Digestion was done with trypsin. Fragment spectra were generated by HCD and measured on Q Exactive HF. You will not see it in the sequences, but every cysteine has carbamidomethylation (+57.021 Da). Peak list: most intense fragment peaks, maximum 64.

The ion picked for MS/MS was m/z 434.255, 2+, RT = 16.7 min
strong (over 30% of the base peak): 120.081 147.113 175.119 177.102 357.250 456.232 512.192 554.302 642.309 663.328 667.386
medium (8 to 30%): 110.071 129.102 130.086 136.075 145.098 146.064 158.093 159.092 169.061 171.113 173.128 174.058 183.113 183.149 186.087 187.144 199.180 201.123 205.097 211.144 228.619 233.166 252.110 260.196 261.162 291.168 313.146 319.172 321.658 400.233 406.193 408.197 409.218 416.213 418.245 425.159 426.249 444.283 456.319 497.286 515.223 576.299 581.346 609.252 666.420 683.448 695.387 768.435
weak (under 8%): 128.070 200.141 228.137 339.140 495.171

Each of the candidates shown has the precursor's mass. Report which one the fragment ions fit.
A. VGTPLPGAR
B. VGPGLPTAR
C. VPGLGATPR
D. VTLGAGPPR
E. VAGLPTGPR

The answer is D. Matched b and y ions by option: 3 for A, 2 for B, 2 for C, 7 for D and 4 for E.

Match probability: 0.99
Annotation:
158.09  y1-NH3
173.13  a2
175.12  y1
183.11  b2-H2O
186.09  internal-GAG
201.12  b2
409.22  y4-NH3
426.25  y4
497.29  y5
554.30  y6
667.39  y7
768.44  y8